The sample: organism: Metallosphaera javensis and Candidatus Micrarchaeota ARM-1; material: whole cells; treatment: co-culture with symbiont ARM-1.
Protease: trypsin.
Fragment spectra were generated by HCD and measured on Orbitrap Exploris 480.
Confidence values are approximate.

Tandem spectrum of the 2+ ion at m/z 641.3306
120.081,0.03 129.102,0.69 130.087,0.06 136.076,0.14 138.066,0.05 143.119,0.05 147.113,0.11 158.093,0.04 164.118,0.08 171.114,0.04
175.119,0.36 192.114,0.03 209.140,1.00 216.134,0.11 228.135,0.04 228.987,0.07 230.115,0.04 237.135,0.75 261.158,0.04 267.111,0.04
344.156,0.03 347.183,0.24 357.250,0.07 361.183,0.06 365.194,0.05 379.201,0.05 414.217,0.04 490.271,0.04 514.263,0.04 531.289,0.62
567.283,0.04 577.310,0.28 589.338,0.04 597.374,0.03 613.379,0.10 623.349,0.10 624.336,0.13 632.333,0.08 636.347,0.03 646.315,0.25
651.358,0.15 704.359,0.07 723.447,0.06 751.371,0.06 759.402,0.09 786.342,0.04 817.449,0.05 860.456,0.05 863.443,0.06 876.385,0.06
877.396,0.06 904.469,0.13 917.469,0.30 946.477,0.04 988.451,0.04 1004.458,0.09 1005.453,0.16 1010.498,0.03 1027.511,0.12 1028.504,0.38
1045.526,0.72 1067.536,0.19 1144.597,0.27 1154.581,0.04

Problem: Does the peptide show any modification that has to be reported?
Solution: Yes, this peptide has deamidation on N7.

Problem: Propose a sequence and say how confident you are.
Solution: HVQGTIN(deam)GIGER
Est. probability: 0.99
Alternatives: none

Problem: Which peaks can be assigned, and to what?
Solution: 175.119 -> y1 +R, 361.183 -> y3 +GE, 531.289 -> y5 +GI, 646.315 -> y6 +N(deam), 759.402 -> y7 +I, 917.469 -> y9 +GT, 1045.526 -> y10 +Q, 1144.597 -> y11 +V, 237.135 -> b2 +HV, 365.194 -> b3 +Q, 636.347 -> b6 +GTI, 751.371 -> b7 +N(deam), 158.093 -> y1-NH3, 344.156 -> y3-NH3, 514.263 -> y5-NH3, 1027.511 -> y10-H2O, 1028.504 -> y10-NH3, 347.183 -> b3-H2O, 209.140 -> a2, 143.119 -> GI-CO internal, 171.114 -> GI internal, 228.135 -> VQ internal

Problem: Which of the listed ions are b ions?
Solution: b2, b3, b6 and b7.

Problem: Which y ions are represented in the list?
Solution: y1, y3, y5, y6, y7, y9, y10 and y11.